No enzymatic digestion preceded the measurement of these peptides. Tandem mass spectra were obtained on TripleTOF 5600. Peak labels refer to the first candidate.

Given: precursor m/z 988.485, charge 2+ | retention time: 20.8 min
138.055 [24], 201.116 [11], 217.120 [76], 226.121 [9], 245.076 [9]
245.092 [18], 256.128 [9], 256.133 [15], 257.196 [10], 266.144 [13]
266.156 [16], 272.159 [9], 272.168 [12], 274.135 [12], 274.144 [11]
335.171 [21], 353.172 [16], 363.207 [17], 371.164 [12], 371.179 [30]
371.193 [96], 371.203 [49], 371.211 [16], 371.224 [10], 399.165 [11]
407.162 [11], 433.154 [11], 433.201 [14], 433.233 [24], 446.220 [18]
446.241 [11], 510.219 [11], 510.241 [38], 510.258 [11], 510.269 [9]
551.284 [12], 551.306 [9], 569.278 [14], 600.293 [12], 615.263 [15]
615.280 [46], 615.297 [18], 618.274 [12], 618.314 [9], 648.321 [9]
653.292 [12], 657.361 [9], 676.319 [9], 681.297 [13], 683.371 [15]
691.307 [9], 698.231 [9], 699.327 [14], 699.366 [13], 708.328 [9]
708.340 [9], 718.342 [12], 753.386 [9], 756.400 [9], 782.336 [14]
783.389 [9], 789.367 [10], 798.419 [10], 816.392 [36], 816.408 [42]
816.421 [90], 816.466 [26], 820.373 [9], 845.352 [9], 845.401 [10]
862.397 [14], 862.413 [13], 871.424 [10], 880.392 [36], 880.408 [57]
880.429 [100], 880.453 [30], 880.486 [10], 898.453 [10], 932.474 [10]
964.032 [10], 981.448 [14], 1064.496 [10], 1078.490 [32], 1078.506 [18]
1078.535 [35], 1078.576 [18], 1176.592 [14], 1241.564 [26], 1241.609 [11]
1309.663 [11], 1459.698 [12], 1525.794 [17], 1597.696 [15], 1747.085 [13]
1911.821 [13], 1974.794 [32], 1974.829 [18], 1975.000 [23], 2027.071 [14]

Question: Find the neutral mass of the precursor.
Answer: That works out to 1974.955 Da: (m/z − 1.00728) × 2.

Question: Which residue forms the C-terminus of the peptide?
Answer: T = threonine.

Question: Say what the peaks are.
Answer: 880.429 = y9; 371.193 = y4; 217.120 = y2; 615.280 = y6; 510.241 = int PPAPM(+15.99); 1078.535 = y11; 1078.506 = b10-18; 363.207 = int PPAP; 862.413 = y9-18; 718.342 = b7-17; 551.284 = y6-64; 274.144 = y3; 1241.609 = y12; 898.453 = b8; 371.224 = b4; 272.159 = b3; 783.389 = y8; 256.128 = y3-18

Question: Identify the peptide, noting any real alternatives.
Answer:
#1 TVAVNSYYPTPPAPM(+15.99)PGPT | 99%